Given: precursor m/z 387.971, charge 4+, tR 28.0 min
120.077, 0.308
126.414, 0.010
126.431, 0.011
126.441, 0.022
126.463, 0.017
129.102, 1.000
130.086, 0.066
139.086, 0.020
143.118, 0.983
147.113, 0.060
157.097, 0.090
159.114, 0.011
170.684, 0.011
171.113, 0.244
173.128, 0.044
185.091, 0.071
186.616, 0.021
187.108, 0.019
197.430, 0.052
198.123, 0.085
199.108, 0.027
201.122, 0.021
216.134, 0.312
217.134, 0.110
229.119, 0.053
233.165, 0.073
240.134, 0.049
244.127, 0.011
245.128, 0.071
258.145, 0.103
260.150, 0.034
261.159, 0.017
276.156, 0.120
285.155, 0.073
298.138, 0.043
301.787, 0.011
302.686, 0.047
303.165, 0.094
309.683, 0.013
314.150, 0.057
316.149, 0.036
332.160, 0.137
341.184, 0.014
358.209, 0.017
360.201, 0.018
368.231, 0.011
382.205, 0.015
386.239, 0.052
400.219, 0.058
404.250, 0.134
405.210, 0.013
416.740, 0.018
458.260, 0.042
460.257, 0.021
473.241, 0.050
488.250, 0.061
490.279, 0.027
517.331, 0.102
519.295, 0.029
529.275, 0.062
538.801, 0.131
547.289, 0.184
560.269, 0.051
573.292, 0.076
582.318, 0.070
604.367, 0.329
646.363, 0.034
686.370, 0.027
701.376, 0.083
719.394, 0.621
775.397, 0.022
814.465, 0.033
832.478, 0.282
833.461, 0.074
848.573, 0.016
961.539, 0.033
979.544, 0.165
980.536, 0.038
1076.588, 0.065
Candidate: AVSKSPFLDSLKEK [secure, 99%]
Modifications: none
Monoisotopic mass: 1547.8559 Da
Matched intensity: 85%
Cleavages seen: 12 of 13
Taxon: Sordaria macrospora
Measured neutral mass: 1547.855 Da
Stretches of unproven order: A1-V2
Fragment ions: y1 (147.113) | y2 (276.156) | y3 (404.250) | y4 (517.331) | y5 (604.367) | y5++ (302.686) | y6 (719.394) | y6++ (360.201) | y7 (832.478) | y7++ (416.740) | y8 (979.544) | y8++ (490.279) | y9 (1076.588) | y9++ (538.801) | y10++ (582.318) | y11++ (646.363) | y12+++ (460.257) | b2 (171.113) | b3 (258.145) | b4 (386.239) | y1-H2O (129.102) | y1-NH3 (130.086) | y6-H2O (701.376) | y7-H2O (814.465) | y8-H2O (961.539) | b3-H2O (240.134) | b4-H2O (368.231) | a2 (143.118) | int(SP-CO) (157.097) | int(VS-CO) (159.114) | int(SL-CO) (173.128) | int(SP) (185.091) | int(VS) (187.108) | int(SK-H2O) (198.123) | int(SL) (201.122) | int(SK) (216.134) | int(PF-CO) (217.134) | int(LD) (229.119) | int(FL-CO) (233.165) | int(PF) (245.128) | int(FL) (261.159) | int(SKS-H2O) (285.155) | int(LDS-H2O) (298.138) | int(SKS) (303.165) | int(SPF-H2O) (314.150) | int(LDS) (316.149) | int(SPF) (332.160) | int(PFL) (358.209) | int(SKSP) (400.219) | int(SLKE) (458.260) | int(PFLD) (473.241) | int(PFLDS) (560.269)

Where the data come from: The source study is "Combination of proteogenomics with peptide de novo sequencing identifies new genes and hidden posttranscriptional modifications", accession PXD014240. Species sampled: Sordaria macrospora. Conditions of this sample: strain: R19027 (wild type); genotype: wild type; genome: PRJNA391581; material: mycelium; time: 7 days; medium: BMM liquid medium; method: trypsin digestion, pH 8. Enzyme used for proteolysis: trypsin.